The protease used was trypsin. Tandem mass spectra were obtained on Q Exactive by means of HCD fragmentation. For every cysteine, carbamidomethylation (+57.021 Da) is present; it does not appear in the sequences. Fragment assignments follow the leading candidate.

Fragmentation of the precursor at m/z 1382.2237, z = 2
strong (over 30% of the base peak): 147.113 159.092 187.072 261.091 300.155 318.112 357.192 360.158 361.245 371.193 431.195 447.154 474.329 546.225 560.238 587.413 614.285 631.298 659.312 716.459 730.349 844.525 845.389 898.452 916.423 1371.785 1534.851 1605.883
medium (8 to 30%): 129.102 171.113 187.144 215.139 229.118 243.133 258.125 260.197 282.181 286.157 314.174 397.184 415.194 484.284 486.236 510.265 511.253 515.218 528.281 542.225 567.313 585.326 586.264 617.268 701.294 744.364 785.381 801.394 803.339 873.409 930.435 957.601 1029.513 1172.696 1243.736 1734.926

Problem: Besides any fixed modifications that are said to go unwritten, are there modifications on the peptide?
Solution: No modifications to list.

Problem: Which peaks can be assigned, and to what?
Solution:
- 147.11: y1
- 260.20: y2
- 361.25: y3
- 474.33: y4
- 587.41: y5
- 716.46: y6
- 844.53: y7
- 957.60: y8
- 1172.70: y10
- 1243.74: y11
- 1371.79: y13
- 1534.85: y14
- 1605.88: y15
- 1734.93: y16
- 171.11: b2
- 300.16: b3
- 431.20: b4
- 560.24: b5
- 659.31: b6
- 845.39: b7
- 916.42: b8
- 1029.51: b9
- 129.10: y1-H2O
- 542.23: b5-H2O
- 187.07: int(GE)
- 187.14: int(TL-CO)
- 215.14: int(TL)
- 229.12: int(EV)
- 243.13: int(LE)
- 258.13: int(WA)
- 261.09: int(EM)
- 286.16: int(VW)
- 314.17: int(ALE)
- 318.11: int(GEM)
- 357.19: int(VWA)
- 360.16: int(MEV)
- 371.19: int(LQE)
- 447.15: int(GEME)
- 486.24: int(EVWA)
- 159.09: imm W

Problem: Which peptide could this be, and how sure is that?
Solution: LGEMEVWALEAYGAANTLQELITIK
Estimated probability: 99%

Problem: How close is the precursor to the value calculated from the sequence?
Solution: From the calculated m/z, 1382.2173, an error of +4.6 ppm follows.

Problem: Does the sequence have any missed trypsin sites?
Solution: No.